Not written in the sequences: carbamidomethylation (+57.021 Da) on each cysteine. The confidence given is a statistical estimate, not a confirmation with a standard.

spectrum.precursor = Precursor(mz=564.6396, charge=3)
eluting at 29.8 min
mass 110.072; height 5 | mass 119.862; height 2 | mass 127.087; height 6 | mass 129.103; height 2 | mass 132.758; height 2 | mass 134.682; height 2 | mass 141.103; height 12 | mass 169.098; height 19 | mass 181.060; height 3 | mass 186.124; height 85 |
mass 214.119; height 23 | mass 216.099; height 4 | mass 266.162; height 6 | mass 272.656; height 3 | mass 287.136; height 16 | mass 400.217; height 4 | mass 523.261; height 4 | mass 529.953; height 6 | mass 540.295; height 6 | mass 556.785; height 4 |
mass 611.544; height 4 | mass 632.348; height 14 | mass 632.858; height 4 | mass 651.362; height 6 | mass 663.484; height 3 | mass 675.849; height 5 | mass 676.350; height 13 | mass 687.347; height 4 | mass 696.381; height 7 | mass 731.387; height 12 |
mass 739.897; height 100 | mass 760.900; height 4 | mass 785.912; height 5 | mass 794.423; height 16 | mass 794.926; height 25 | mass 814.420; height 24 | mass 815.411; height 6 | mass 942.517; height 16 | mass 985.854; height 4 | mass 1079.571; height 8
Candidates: {"NVSQAIHKYNAYRK": "99%"}
Modified residues: none; Bonds covered: 7 of 13; Protein's organism: Homo sapiens; Stretches of unproven order: N1-V2, A5-I6, N10-K14
Peaks accounted for:
mass 110.072; height 5; assignment immonium H | mass 119.862; height 2; assignment none | mass 127.087; height 6; assignment none | mass 129.103; height 2; assignment y1-H2O+ | mass 132.758; height 2; assignment none | mass 134.682; height 2; assignment none | mass 141.103; height 12; assignment none | mass 169.098; height 19; assignment none | mass 181.060; height 3; assignment none | mass 186.124; height 85; assignment a2+ |
mass 214.119; height 23; assignment b2+ | mass 216.099; height 4; assignment int(SQ) | mass 266.162; height 6; assignment int(HK) | mass 272.656; height 3; assignment none | mass 287.136; height 16; assignment int(SQA) | mass 400.217; height 4; assignment int(SQAI) | mass 523.261; height 4; assignment none | mass 529.953; height 6; assignment none | mass 540.295; height 6; assignment y8++ | mass 556.785; height 4; assignment none |
mass 611.544; height 4; assignment none | mass 632.348; height 14; assignment y10++ | mass 632.858; height 4; assignment none | mass 651.362; height 6; assignment y5+ | mass 663.484; height 3; assignment none | mass 675.849; height 5; assignment none | mass 676.350; height 13; assignment none | mass 687.347; height 4; assignment none | mass 696.381; height 7; assignment y11++ | mass 731.387; height 12; assignment y12-NH3++ |
mass 739.897; height 100; assignment y12++ | mass 760.900; height 4; assignment none | mass 785.912; height 5; assignment none | mass 794.423; height 16; assignment none | mass 794.926; height 25; assignment none | mass 814.420; height 24; assignment y6+ | mass 815.411; height 6; assignment none | mass 942.517; height 16; assignment y7+ | mass 985.854; height 4; assignment none | mass 1079.571; height 8; assignment y8+

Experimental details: The sample originates from Homo sapiens. Enzyme used for proteolysis: trypsin. Frag. method: HCD.